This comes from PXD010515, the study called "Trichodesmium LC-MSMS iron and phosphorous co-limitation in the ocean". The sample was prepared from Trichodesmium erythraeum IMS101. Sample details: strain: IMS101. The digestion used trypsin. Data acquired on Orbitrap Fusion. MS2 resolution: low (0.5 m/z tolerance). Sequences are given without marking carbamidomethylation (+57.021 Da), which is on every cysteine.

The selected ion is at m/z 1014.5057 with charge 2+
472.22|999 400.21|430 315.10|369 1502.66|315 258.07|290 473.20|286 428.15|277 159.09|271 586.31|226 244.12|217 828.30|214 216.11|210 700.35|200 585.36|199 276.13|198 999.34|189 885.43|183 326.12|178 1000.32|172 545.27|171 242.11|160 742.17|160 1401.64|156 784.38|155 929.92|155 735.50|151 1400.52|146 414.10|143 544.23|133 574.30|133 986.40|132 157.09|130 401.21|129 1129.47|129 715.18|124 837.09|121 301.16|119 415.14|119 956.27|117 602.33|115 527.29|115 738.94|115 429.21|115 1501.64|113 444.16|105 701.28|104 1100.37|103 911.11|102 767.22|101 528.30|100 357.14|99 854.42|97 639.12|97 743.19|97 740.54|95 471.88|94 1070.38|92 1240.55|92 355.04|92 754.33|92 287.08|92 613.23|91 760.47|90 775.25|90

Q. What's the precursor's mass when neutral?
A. 2026.997 Da, from (m/z − 1.00728) × 2.

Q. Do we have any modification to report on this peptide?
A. None.

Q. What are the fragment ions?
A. 276.13 [y2 +EK], 472.22 [y4 +PV], 585.36 [y5 +L], 700.35 [y6 +D], 828.30 [y7 +Q], 885.43 [y8 +G], 999.34 [y9 +N], 1400.52 [y13], 1501.64 [y14 +T], 242.11 [b3 +IAG], 428.15 [b4 +W], 527.29 [b5 +V], 258.07 [y2-H2O], 357.14 [y3-H2O], 754.33 [b8-H2O], 157.09 [a2], 400.21 [a4], 159.09 [immonium W], 473.20 [y4 isotope], 701.28 [y6 isotope], 1401.64 [y13 isotope]

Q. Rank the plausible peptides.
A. IAGWVTGSQENGQDLPVEK (almost certain)